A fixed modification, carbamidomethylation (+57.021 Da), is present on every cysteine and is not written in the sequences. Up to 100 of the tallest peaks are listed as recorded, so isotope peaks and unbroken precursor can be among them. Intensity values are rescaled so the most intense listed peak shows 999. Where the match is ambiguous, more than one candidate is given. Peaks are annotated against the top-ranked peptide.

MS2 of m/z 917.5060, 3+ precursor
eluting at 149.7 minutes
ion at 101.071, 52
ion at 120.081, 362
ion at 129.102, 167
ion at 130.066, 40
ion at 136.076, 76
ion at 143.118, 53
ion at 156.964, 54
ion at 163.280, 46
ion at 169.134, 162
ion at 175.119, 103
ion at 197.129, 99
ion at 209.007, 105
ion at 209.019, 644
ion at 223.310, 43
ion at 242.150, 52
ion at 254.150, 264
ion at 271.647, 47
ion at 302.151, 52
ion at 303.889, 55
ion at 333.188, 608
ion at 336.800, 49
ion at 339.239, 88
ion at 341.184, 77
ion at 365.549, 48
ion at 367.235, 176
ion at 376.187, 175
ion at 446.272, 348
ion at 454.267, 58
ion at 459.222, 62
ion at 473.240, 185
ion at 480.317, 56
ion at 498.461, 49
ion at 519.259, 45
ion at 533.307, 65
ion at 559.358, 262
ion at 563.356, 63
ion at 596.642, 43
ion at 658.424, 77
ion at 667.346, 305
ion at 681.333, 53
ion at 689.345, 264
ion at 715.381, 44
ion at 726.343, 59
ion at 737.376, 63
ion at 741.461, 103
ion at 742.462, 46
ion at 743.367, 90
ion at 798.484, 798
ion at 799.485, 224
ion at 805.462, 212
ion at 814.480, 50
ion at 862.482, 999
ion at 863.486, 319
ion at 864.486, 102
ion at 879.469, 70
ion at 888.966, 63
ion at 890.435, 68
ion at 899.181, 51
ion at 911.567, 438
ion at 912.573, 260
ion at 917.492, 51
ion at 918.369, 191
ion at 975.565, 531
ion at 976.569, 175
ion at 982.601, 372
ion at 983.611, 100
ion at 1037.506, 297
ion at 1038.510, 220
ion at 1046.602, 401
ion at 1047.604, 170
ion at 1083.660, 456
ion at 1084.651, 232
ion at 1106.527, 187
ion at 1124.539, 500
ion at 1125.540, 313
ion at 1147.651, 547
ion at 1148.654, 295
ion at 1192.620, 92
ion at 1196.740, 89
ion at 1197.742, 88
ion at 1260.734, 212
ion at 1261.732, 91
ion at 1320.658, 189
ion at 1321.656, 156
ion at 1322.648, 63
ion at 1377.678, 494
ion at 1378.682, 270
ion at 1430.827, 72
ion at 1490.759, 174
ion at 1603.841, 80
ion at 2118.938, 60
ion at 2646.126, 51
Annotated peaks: 120.08 -> imm(F) | 169.13 -> int PV-CO | 175.12 -> y1 | 197.13 -> int PV | 242.15 -> int AIG | 254.15 -> int PVG | 333.19 -> y3 | 341.18 -> int SPVG | 367.24 -> int PVGI | 446.27 -> y4 | 459.22 -> b4 | 480.32 -> int PVGIL | 519.26 -> b9 2+ | 559.36 -> y5 | 658.42 -> y6 | 689.35 -> b13 2+ | 726.34 -> b7-NH3 | 737.38 -> b14-NH3 2+ | 741.46 -> y7-CH4SO | 742.46 -> y7-CH4SO 13C | 743.37 -> b7 | 798.48 -> y8-CH4SO | 799.49 -> y8-CH4SO 13C | 805.46 -> y7 | 862.48 -> y8 | 863.49 -> y8 13C | 864.49 -> y8 13C2 | 879.47 -> b17-H2O 2+ | 890.44 -> b8 | 911.57 -> y9-CH4SO | 912.57 -> y9-CH4SO 13C | 975.57 -> y9 | 976.57 -> y9 13C | 982.60 -> y10-CH4SO | 983.61 -> y10-CH4SO 13C | 1037.51 -> b9 | 1038.51 -> b9 13C | 1046.60 -> y10 | 1047.60 -> y10 13C | 1106.53 -> b10-H2O | 1124.54 -> b10 | 1125.54 -> b10 13C | 1147.65 -> y11 | 1148.65 -> y11 13C | 1196.74 -> y12-CH4SO | 1197.74 -> y12-CH4SO 13C | 1260.73 -> y12 | 1261.73 -> y12 13C | 1320.66 -> b12 | 1321.66 -> b12 13C | 1322.65 -> b12 13C2 | 1377.68 -> b13 | 1378.68 -> b13 13C | 1430.83 -> y14 | 1490.76 -> b14 | 1603.84 -> b15
Suggested sequence: KTNDGNIFFSPVGILTAIGM(ox)VLLGTR
Estimated probability: 0.99
Other contenders: -
Calculated monoisotopic mass: 2749.4837 Da
Mass error: +4.5 ppm
Cleavages seen: 18 of 25
Stretches of unproven order: K1-D4, G5-I7, P11-V12, G24-T25

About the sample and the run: Source species: Homo sapiens. The sample: material: stimulated saliva; extract: LysC and trypsin digest; method: nano-LC C18 reversed phase, Q Exactive HF, top12 DDA HCD. Peptides were produced with trypsin as the protease. Fragmentation: HCD.